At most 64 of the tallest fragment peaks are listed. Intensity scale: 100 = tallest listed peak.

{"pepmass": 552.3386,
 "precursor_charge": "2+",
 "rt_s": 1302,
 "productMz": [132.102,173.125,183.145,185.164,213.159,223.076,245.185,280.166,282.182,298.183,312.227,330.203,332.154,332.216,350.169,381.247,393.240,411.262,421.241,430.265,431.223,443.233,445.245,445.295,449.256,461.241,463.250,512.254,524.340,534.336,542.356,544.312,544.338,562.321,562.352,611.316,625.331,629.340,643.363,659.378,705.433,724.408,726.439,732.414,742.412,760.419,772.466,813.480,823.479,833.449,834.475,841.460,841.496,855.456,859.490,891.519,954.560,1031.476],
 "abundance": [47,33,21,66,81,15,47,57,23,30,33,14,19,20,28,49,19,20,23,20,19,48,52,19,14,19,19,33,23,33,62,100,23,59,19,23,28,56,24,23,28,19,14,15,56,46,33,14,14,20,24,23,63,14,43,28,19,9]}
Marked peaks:
132.102	y1
185.164	a2
213.159	b2
245.185	y2
312.227	b3
332.216	y3
350.169	internal VSY
381.247	b4-18
411.262	internal PLSL
445.295	y4
461.241	internal SYPL
463.250	internal IVSY
524.340	y5-18
542.356	y5
544.312	b5-18
562.321	b5
659.378	b6
772.466	b7
859.490	b8
891.519	y8
954.560	b9-18
Likeliest peptide: VIVSYPLSLL
Assignment confidence: 0.99
PTMs: none
Theoretical neutral mass: 1102.6638 Da
Precursor mass error: -1.0 ppm
Order taken from the database: V1-I2, S4-Y5

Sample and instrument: Species of origin: Pseudomonas syringae. For digestion, trypsin was used. Acquired on TripleTOF 5600.